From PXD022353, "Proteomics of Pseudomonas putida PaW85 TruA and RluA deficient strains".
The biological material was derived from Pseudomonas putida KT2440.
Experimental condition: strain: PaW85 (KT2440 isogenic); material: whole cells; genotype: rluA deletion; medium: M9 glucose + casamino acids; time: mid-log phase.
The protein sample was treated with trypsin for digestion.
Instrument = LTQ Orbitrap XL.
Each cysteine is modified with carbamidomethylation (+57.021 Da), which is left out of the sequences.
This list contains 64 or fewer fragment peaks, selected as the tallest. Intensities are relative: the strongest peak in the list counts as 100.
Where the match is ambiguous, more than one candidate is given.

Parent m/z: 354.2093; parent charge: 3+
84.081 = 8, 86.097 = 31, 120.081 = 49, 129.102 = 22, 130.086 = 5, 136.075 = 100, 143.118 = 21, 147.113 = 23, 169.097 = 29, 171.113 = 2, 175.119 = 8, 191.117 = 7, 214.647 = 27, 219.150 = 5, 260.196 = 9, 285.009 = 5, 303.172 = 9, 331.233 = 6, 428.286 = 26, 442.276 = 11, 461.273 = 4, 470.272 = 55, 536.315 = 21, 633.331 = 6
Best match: LRAEYPAIK (99%)
Monoisotopic mass: 1059.6077 Da
Mass error: -1.5 ppm
Matched intensity: 73%
Backbone bonds with an ion: 5 of 8
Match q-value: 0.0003
Source protein: Peptidase (PP_1908, Q88LM2)
Residues: 137-145
Protein's organism: Pseudomonas putida
Observed mass: 1059.606 Da
Fragment annotation: 84.08 (Imm-K-NH3), 86.10 (Imm-L/I), 129.10 (y1-H2O+), 130.09 (y1-NH3+), 136.08 (Imm-Y), 147.11 (y1+), 169.10 (PA internal), 214.65 (y4++), 260.20 (y2+), 331.23 (y3+), 428.29 (y4+), 442.28 (a4+), 470.27 (b4+), 633.33 (b5+)